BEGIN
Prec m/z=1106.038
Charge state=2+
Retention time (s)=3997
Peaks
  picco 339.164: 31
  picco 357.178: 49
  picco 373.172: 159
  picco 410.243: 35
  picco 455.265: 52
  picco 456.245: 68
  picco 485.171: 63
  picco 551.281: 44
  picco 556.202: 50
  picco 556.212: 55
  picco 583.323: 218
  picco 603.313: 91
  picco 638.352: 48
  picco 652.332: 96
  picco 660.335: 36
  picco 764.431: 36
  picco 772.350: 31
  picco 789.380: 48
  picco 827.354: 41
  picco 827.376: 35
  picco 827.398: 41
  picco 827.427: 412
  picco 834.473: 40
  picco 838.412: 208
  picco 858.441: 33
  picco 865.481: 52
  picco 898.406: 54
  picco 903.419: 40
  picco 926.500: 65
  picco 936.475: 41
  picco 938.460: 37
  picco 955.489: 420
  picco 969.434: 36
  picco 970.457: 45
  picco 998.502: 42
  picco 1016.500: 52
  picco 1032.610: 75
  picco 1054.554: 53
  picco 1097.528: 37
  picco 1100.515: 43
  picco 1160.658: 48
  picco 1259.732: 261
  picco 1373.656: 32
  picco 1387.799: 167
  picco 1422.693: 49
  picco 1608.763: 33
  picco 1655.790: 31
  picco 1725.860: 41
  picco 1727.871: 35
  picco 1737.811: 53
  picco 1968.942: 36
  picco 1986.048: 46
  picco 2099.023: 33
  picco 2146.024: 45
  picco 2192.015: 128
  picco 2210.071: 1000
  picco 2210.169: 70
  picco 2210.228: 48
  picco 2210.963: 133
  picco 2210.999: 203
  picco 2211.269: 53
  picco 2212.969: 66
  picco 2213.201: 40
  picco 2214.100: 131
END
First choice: ELNVFGENIDEIWTEFQK
Certainty: confident
Mods: none | Share of listed intensity explained: 18% | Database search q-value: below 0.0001 | Residues whose order the peaks leave open: E1-L2, D10-I12, E15-K18
Peak annotations:
- b3-H2O, 339.16
- b3, 357.18
- b4, 456.25
- y4, 551.28
- b5, 603.31
- y5, 652.33
- b6, 660.34
- b7-NH3, 772.35
- b7, 789.38
- y6, 838.41
- b8, 903.42
- b9-H2O, 998.50
- b9, 1016.50
- parent-NH3^2, 1097.53
- b12, 1373.66
- y11, 1422.69
- y13, 1608.76
- y14-H2O, 1737.81
- y16, 1968.94

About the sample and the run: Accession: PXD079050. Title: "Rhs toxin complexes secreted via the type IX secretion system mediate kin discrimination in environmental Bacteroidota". The biological source of the sample is Chryseobacterium nematophagum. Peptides were produced with trypsin as the protease. Instrument for these spectra: timsTOF HT.